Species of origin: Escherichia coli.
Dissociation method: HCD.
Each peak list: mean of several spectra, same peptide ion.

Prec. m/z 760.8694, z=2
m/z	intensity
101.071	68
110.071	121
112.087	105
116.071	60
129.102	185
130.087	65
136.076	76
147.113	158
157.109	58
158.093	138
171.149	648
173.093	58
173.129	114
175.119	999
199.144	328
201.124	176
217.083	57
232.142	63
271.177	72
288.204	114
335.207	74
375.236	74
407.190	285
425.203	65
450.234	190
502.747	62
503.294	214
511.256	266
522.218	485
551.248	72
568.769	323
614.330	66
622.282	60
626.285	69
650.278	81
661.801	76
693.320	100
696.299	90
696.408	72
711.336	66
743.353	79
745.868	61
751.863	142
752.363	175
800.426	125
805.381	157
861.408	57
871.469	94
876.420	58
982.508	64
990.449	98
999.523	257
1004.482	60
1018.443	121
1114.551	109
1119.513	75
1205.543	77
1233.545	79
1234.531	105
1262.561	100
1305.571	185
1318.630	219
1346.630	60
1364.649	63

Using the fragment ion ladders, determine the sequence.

The precursor ion at m/z 760.8694 carries charge 2+, so its neutral mass is 1519.724 Da.

For the y series, read from the C-terminus and start from water plus a proton (19.018):
y1 175.119: +156.101 = R
y2 288.204: +113.085 = L/I
y3 375.236: +87.032 = S
y4 503.294: +128.058 = Q
y 800.426: +297.132 = an unread stretch
y 871.469: +71.043 = A
y 999.523: +128.054 = Q
y 1114.551: +115.028 = D
Subtract the last y ion from the whole peptide (MH+): 406.18 = an unread stretch

b series, reading in from the N-terminus, initial value a proton (1.007):
b2 199.144: +198.137 = maybe V + V
b 407.190: +208.046 = an unread stretch
b 522.218: +115.028 = D
b 650.278: +128.060 = Q
b 1018.443: +368.165 = an unread stretch
b 1233.545: +215.102 = maybe N + T, or Q + S; order not shown
b 1346.630: +113.085 = L/I
How far from the last b ion to MH+ minus water? 156.09 = R

That gives [198.137 Da][208.046 Da]DQA[297.132 Da]QSLR; these steps do not settle the rest. Leu and Ile weigh the same, so both are written L.

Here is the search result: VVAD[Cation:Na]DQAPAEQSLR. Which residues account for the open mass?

- VV: calculated 198.137, observed 198.137
- AD[Cation:Na]: calculated 208.046, observed 208.046
- PAE: calculated 297.132, observed 297.132
Total: 1519.724 Da calculated, 1519.724 Da from the precursor.

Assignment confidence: 99%
Peak labels: 175.119 = y1, 288.204 = y2, 375.236 = y3, 503.294 = y4, 800.426 = y7, 871.469 = y8, 999.523 = y9, 1114.551 = y10, 626.285 = y11 2+, 661.801 = y12 2+, 711.336 = y13 2+, 199.144 = b2, 407.190 = b4, 522.218 = b5, 650.278 = b6, 1018.443 = b10, 1233.545 = b12, 1346.630 = b13, 157.109 = y1-H2O, 158.093 = y1-NH3, 271.177 = y2-NH3, 614.330 = y5-H2O, 1234.531 = y11-NH3, 1305.571 = y12-NH3, 171.149 = a2, 622.282 = a6, 990.449 = a10, 1205.543 = a12, 1318.630 = a13, 751.863 = precursor-H2O 2+, 752.363 = precursor-NH3 2+, 173.129 = SL-CO internal, 201.124 = SL internal, 101.071 = immonium Q, 112.087 = immonium R-NH3